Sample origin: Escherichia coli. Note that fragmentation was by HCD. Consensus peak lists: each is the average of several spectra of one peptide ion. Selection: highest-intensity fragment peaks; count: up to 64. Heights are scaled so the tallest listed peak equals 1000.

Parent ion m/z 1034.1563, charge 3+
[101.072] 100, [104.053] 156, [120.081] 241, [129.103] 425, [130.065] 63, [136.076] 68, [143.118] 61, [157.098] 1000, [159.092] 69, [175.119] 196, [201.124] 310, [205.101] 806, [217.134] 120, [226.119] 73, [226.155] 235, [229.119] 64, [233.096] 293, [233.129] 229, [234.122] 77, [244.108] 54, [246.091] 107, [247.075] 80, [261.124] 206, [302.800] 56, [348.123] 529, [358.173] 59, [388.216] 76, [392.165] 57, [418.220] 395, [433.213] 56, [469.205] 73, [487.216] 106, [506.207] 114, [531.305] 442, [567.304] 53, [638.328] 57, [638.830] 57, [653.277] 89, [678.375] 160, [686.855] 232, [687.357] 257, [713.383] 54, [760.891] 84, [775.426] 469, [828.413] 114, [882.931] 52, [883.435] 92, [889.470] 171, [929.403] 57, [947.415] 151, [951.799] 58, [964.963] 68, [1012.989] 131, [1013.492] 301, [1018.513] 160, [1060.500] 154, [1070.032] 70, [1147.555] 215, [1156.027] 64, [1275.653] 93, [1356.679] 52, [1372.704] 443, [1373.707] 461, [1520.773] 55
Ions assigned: y1 +R (175.119); y3 +GW (418.220); y4 +L (531.305); y5 +F (678.375); y6 +P (775.426); y6^2 (388.216); y7 +N (889.470); y8 +E (1018.513); y9 +E (1147.555); y10 +K (1275.653); y10^2 (638.328); y11 +P (1372.704); y11^2 (686.855); b2 +TM (233.096); b3 +D (348.123); b9 (947.415); b10 +L (1060.500); b9-18 (929.403); a2 (205.101); int. DI-28 (201.124); int. PK (226.155); int. DI (229.119); int. PY-28 (233.129); int. GW (244.108); int. MD (247.075); int. PY (261.124); int. GGDK (358.173); int. M(+15.99)NFP (506.207); imm(M) (104.053); imm(F) (120.081); imm(Y) (136.076); imm(W) (159.092); y10^2 isotope (638.830); y11^2 isotope (687.357); y11 isotope (1373.707)
Plausible peptides:
- TMDIGGDKELPYM(+15.99)NFPKEENPFLGWR, probability 98%
Mods: oxidation on M13; Monoisotopic mass: 3099.4470 Da; Matched intensity: 68%; Protein: Phosphoenolpyruvate-protein phosphotransferase (ptsI, P08839); Residues the ladder does not order: T1-M2, I4-E9, P11-F15, G24-W25